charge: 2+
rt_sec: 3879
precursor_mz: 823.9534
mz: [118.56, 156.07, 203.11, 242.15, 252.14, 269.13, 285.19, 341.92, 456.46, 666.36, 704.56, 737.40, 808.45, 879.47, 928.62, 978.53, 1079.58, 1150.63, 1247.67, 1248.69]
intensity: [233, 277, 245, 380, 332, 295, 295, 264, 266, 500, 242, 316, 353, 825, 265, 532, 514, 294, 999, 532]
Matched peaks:
- 242.15: b3
- 666.36: y8
- 737.40: y9
- 808.45: y10
- 879.47: y11
- 978.53: y12
- 1079.58: y13
- 1150.63: y14
- 1247.67: y15
Matches:
* LAGASPATVAAAAAAGSGPK[Label:13C(6)15N(2)]: 0.90
Mods: a heavy SILAC label on K20; Molecular formula: C64[13C]6H119N19[15N]2O24; Mass error: +2.6 ppm; Backbone bonds with an ion: 9 of 19; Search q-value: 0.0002; Source protein: Protein flightless-1 homolog (FLII, Q13045); Neutral mass: 1645.892 Da

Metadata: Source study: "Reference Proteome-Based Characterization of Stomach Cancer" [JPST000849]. Species: Homo sapiens. Recorded for this sample: strain: SNU-1; material: cells; health: stomach cancer; fraction: fraction 7. Protein digestion was performed with trypsin. The measurements used Q Exactive as the mass spectrometer and HCD for fragmentation.